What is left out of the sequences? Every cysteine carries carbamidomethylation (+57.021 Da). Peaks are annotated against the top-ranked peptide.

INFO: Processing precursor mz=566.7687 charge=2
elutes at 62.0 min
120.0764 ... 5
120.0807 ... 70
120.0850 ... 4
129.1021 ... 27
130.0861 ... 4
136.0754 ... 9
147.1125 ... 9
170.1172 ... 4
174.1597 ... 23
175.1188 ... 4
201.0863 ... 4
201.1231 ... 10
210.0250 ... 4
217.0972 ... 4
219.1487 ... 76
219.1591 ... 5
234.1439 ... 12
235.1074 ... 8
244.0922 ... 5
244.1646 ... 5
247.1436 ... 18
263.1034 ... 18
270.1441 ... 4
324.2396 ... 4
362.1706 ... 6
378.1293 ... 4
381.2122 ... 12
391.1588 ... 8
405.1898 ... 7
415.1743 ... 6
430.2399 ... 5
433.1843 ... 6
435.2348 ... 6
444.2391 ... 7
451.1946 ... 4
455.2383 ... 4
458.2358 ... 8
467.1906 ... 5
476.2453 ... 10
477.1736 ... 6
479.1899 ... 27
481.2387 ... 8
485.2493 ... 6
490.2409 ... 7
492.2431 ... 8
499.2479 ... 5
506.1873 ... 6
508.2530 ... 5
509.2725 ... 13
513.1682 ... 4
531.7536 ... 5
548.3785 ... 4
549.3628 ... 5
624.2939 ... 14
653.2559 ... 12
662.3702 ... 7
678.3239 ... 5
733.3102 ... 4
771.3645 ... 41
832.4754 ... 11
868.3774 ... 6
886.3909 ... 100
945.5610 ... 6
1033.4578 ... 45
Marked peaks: 147.11 is y1 +K, 234.14 is y2 +S, 381.21 is y3 +F, 509.27 is y4 +Q, 624.29 is y5 +D, 771.36 is y6 +F, 886.39 is y7 +D, 1033.46 is y8 +F, 247.14 is b2 +VF, 362.17 is b3 +D, 129.10 is y1-H2O, 130.09 is y1-NH3, 492.24 is y4-NH3, 868.38 is y7-H2O, 219.15 is a2, 217.10 is internal-FS-H2O, 235.11 is internal-FS, 244.09 is internal-DQ, 263.10 is internal-FD, 378.13 is internal-DFD, 391.16 is internal-FDQ, 506.19 is internal-DFDQ, 120.08 is immonium F
Suggested sequence: VFDFDQFSK (99%)
Mods: none
Formula: C54H73N11O16
Calculated monoisotopic mass: 1131.5237 Da
Error: -0.7 ppm
Matched intensity: 65%
Cleavages seen: 8 of 8
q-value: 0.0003
Source protein: Uncharacterized protein (CAALFM_CR01350CA, Q5A9E7)
Protein positions: 260-268
Organism: Candida albicans
Observed mass: 1131.523 Da

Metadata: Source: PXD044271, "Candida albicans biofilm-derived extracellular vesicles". Species of origin: Candida albicans. Experimental condition: strain: SC5314; material: biofilm-derived extracellular vesicles; medium: RPMI 1640 with HEPES; time: 48 h biofilm growth. The proteins were cleaved with trypsin. Mass spectrometer: Q Exactive HF.